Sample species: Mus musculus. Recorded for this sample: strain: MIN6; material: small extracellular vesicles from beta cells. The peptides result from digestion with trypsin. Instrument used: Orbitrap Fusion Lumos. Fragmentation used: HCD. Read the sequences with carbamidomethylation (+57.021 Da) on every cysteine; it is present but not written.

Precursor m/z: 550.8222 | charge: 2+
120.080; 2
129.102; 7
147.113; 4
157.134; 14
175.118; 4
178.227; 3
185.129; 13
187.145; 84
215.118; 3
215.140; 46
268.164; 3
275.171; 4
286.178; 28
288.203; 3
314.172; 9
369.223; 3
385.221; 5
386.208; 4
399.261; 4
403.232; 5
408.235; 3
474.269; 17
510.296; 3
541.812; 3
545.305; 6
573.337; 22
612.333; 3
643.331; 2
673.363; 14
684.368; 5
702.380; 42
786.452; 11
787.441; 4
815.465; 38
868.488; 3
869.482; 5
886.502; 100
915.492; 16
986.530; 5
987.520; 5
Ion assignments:
147.113  y1 +K
275.171  y2 +Q
403.232  y3 +Q
474.269  y4 +A
573.337  y5 +V
702.380  y6 +E
815.465  y7 +L
408.235  y7^2+
886.502  y8 +A
215.140  b2 +TL
286.178  b3 +A
399.261  b4 +L
129.102  y1-18
385.221  y3-18
386.208  y3-17
684.368  y6-18
868.488  y8-18
869.482  y8-17
268.164  b3-18
510.296  b5-18
187.145  a2
541.812  p-18^2+
157.134  internal LA-28
185.129  internal LA
314.172  internal ALE
Peptide call: TLALEVAQQK
Match confidence: 99%
Modifications: none | Formula: C48H85N13O16 | Mass error: +5.6 ppm | Bonds covered: 8 of 9 | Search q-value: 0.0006 | Protein: Insulin-2 (Ins2, P01326) | Neutral mass: 1099.630 Da | Residues the ladder does not order: T1-L2